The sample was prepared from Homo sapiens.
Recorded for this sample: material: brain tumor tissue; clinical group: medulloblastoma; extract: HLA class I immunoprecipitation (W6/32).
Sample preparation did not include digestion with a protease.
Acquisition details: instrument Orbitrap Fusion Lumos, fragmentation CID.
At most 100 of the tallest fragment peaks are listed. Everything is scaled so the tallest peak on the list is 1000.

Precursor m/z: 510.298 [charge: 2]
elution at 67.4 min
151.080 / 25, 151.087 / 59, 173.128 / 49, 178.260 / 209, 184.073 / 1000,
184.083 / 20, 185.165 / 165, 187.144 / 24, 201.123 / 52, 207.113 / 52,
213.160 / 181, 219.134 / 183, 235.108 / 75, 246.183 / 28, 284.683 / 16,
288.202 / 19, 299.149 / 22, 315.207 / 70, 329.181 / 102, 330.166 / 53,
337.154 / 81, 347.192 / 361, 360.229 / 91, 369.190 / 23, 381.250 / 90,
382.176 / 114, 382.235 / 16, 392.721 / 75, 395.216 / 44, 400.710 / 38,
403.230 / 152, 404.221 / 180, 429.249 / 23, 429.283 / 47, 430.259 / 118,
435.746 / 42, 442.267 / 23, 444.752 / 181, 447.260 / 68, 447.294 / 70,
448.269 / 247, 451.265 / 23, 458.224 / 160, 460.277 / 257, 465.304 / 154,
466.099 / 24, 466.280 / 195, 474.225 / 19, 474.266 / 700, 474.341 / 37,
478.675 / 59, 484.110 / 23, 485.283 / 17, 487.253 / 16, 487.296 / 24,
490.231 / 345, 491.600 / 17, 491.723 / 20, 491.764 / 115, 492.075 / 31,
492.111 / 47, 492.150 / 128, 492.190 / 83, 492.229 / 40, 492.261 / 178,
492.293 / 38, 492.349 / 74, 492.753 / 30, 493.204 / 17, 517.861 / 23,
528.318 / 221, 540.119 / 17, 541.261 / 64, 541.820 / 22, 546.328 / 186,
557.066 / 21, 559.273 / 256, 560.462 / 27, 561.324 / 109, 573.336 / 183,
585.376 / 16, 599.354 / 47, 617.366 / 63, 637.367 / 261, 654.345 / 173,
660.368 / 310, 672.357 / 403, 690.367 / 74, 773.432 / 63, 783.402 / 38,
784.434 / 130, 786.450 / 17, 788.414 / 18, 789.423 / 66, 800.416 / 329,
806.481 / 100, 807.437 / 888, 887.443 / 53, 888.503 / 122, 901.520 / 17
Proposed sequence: VLFSVADRL
Match probability: 99%
Lower-ranked matches: -
Elemental formula: C47H78N12O13
Calculated mass: 1018.5811 Da
Explained intensity: 33%
Backbone bonds with an ion: 7 of 8
Observed mass: 1018.581 Da
Residues whose order the peaks leave open: V1-L2
Peak assignments:
185.165 → a2
213.160 → b2
288.202 → y2
360.229 → b3
395.216 → y7-H2O²⁺
403.230 → y3
404.221 → y7²⁺
429.249 → b4-H2O
435.746 → b8-H2O²⁺
444.752 → b8²⁺
447.260 → b4
474.266 → y4
528.318 → b5-H2O
546.328 → b5
573.336 → y5
599.354 → b6-H2O
617.366 → b6
660.368 → y6
789.423 → y7-H2O
807.437 → y7
Likely co-fragmented peptide: SLQETIQSL, 2+, precursor 509.77. Ions: b2 201.123, y2 219.134, b3 329.181, y3 347.192, b4 458.224, y4 460.277, b5 559.273, y5 561.324, b6 672.357, y6 690.367, b7 800.416, b8 887.443